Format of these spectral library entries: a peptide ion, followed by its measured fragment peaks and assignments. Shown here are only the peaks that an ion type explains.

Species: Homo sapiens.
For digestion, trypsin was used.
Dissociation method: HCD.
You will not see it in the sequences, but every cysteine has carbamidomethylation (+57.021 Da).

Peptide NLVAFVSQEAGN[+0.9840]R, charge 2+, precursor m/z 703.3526
200.139 50 a2
228.135 47 b2
310.175 5 b3-NH3
327.203 51 b3
398.241 15 b4
418.204 7 y4
547.248 5 y5
675.303 4 y6
762.339 48 y7
861.410 39 y8
1008.472 58 y9
1079.509 100 y10
1178.569 56 y11
Chance of being right: 0.99

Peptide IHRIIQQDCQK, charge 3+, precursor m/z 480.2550
101.071 52 imm. Q
110.071 48 imm. H
129.102 100 y1-H2O
130.086 51 y1-NH3
133.043 20 imm. C(cam)
147.113 81 y1
204.131 17 b3²⁺
223.156 21 a2
251.151 27 b2
258.147 18 y2-NH3
275.176 9 y2
407.254 23 b3
435.203 35 y3
520.343 33 b4
550.238 28 y4
586.312 14 y9-NH3²⁺
594.822 28 y9²⁺
633.430 22 b5
654.824 37 y10-NH3²⁺
661.268 18 y5-NH3
663.341 86 y10²⁺
678.288 36 y5
806.368 10 y6
Chance of being right: 0.99